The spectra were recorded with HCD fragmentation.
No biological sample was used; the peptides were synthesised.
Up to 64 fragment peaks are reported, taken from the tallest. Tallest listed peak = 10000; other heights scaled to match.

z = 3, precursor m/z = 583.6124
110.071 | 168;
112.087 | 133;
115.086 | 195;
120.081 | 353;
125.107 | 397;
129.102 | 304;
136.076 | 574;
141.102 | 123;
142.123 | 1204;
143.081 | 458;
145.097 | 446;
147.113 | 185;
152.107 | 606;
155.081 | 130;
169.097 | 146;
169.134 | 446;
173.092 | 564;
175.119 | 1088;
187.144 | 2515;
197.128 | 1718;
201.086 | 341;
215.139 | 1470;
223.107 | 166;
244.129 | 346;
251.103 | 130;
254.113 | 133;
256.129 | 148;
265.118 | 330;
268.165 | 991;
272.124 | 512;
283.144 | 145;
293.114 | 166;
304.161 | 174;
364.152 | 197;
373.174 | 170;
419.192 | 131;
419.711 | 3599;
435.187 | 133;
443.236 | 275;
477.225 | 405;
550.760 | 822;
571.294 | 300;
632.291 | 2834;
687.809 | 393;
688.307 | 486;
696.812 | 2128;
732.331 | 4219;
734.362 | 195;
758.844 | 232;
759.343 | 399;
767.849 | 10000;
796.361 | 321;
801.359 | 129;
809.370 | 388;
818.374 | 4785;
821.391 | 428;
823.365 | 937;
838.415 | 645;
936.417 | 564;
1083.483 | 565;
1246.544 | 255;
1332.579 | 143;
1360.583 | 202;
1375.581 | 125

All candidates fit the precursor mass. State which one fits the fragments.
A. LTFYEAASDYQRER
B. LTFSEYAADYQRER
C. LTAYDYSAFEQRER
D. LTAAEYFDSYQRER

D fits best.

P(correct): 99%
Peaks accounted for:
112.087: imm. R-NH3
115.086: int AA-CO
120.081: imm. F
136.076: imm. Y
143.081: int AA
145.097: int TA-CO
155.081: int TA-H2O
173.092: int TA
175.119: y1
187.144: a2
197.128: b2-H2O
201.086: int AE
215.139: b2
223.107: int SY-CO
244.129: int TAA
251.103: int SY
254.113: int AAE-H2O
265.118: int EY-CO
268.165: b3-H2O
272.124: int AAE
293.114: int EY
304.161: y2
364.152: int AEY
373.174: int TAAE
419.711: y6++
435.187: int AAEY
443.236: y3-NH3
477.225: y7++
550.760: y8++
571.294: y4-NH3
632.291: y9++
687.809: y10-H2O++
688.307: y10-H2O++ 13C
696.812: y10++
732.331: y11++
734.362: y5-NH3
758.844: y12-H2O++
759.343: y12-NH3++
767.849: y12++
809.370: y13-H2O++
818.374: y13++
821.391: y6-NH3
838.415: y6
936.417: y7-NH3
1083.483: y8-NH3
1246.544: y9-NH3
1375.581: y10-NH3